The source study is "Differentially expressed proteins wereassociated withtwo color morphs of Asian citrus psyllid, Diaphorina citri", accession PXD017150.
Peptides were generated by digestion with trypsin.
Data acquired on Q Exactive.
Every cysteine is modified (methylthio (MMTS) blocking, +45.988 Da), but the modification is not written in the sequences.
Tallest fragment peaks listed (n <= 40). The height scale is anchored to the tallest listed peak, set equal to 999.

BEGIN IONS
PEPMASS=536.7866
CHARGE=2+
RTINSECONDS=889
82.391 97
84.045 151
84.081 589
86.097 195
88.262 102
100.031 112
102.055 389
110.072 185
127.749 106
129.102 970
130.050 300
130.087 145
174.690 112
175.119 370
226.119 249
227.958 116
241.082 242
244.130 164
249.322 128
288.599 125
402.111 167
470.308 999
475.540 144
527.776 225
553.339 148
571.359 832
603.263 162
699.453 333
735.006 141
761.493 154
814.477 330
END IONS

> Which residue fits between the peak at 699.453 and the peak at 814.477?
The gap is 115.024, which matches aspartate (D), residue mass 115.027.

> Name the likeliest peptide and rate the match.
(+42.01)-SEDKTPVVR
Confidence in the match: secure
Other contenders: none

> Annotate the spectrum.
84.045 imm. E-H2O; 84.081 imm. K-NH3; 102.055 a1; 130.050 b1; 175.119 y1; 241.082 b2-H2O; 244.130 internal-DK; 470.308 y4; 527.776 p-H2O++; 571.359 y5; 603.263 b5; 699.453 y6; 814.477 y7

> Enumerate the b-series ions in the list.
b1 and b5.

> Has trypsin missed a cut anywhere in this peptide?
The sequence shows 1: after K4.